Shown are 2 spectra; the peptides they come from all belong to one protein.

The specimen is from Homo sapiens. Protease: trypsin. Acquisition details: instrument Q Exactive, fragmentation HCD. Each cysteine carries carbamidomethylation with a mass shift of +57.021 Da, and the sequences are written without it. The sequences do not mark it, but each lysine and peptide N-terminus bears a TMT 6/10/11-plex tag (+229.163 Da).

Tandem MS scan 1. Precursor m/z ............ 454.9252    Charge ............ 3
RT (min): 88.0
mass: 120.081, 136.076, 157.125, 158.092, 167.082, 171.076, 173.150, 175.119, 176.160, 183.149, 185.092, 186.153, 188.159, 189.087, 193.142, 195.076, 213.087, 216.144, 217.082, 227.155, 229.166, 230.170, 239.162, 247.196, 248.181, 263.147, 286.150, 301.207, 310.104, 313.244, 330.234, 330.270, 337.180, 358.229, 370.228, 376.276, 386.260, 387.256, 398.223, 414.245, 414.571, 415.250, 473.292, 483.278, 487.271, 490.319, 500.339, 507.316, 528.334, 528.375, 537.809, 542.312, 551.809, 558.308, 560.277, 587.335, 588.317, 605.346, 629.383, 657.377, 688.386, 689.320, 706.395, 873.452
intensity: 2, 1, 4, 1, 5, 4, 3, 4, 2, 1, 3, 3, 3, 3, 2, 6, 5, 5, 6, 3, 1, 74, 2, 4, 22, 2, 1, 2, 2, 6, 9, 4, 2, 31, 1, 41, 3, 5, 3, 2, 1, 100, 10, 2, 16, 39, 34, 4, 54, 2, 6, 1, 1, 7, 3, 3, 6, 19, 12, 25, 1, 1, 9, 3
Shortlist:
1) QGLETDNK - 99%
Peaks accounted for: 376.276 y1+ | 490.319 y2+ | 605.346 y3+ | 706.395 y4+ | 358.229 b1+ | 415.250 b2+ | 528.334 b3+ | 657.377 b4+ | 873.452 b6+ | 473.292 y2-NH3+ | 587.335 y3-H2O+ | 588.317 y3-NH3+ | 688.386 y4-H2O+ | 398.223 b2-NH3+ | 330.234 a1+ | 387.256 a2+ | 500.339 a3+ | 629.383 a4+ | 189.087 int(TD-CO) | 217.082 int(TD) | 230.170 whole tag
Likely interfering peptide: AADALEEQQR (3+), giving 175.119 y1+ | 487.271 b3+ | 558.308 b4+ | 560.277 y4+ | 689.320 y5+

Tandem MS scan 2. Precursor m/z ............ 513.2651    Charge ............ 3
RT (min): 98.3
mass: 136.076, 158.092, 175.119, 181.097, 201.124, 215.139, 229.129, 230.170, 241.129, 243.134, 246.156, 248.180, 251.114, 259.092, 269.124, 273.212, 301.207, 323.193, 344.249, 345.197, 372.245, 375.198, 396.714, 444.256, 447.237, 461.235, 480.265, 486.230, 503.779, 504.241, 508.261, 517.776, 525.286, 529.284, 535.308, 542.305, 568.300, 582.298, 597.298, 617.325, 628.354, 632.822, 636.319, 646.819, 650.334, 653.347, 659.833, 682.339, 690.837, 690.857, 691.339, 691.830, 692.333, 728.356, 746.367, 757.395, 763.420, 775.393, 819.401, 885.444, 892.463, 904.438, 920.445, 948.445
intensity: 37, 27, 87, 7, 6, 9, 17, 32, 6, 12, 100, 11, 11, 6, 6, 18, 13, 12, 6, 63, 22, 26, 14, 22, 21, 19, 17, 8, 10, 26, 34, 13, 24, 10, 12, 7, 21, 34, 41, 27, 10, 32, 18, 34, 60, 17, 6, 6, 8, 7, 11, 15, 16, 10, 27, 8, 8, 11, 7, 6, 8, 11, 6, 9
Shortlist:
1) DYQRELEEAR - 99%
Peaks accounted for: 175.119 y1+ | 246.156 y2+ | 375.198 y3+ | 504.241 y4+ | 617.325 y5+ | 746.367 y6+ | 597.298 y9++ | 345.197 b1+ | 508.261 b2+ | 636.319 b3+ | 396.714 b4++ | 461.235 b5++ | 517.776 b6++ | 582.298 b7++ | 646.819 b8++ | 682.339 b9++ | 158.092 y1-NH3+ | 229.129 y2-NH3+ | 486.230 y4-H2O+ | 728.356 y6-H2O+ | 885.444 y7-NH3+ | 775.393 b4-NH3+ | 904.438 b5-NH3+ | 480.265 a2+ | 215.139 int(EL-CO) | 243.134 int(EL) | 259.092 int(EE) | 136.076 imm(Y) | 230.170 whole tag

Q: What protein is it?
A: Myosin-10 (MYH10, P35580).